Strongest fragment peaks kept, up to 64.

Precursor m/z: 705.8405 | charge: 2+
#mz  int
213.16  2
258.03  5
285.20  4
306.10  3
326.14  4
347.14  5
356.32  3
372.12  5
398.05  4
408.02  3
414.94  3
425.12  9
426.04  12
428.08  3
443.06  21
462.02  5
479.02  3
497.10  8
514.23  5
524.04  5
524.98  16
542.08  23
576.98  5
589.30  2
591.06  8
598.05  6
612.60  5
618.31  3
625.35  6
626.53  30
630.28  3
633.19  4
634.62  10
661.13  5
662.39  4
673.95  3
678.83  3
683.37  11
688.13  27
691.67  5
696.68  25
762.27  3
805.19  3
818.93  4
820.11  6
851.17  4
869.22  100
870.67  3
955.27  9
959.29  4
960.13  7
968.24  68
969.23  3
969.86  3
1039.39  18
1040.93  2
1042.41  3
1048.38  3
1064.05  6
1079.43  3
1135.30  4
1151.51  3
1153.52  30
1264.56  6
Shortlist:
#1 SAVNAVYDEDSLK, 0.99
Monoisotopic mass: 1409.6674 Da; Intensity explained: 71%
Fragment ions: {"258.03": "b3+", "347.14": "y3+", "372.12": "b4+", "414.94": "a5+", "425.12": "b5-H2O+", "426.04": "b5-NH3+", "443.06": "b5+", "462.02": "y4+", "524.04": "b6-H2O+", "524.98": "b6-NH3+", "542.08": "b6+", "591.06": "y5+", "626.53": "y11++", "688.13": "b7-NH3+ or y6-H2O+", "696.68": "parent-H2O++", "820.11": "b8+", "851.17": "y7-H2O+", "869.22": "y7+", "968.24": "y8+", "969.23": "y8+ iso1", "1039.39": "y9+", "1135.30": "y10-H2O+", "1153.52": "y10+"}

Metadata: The protein sample was treated with trypsin for digestion. These are CID spectra acquired on Orbitrap Fusion Lumos. Fragments were measured at unit resolution, so match them within 0.5 m/z.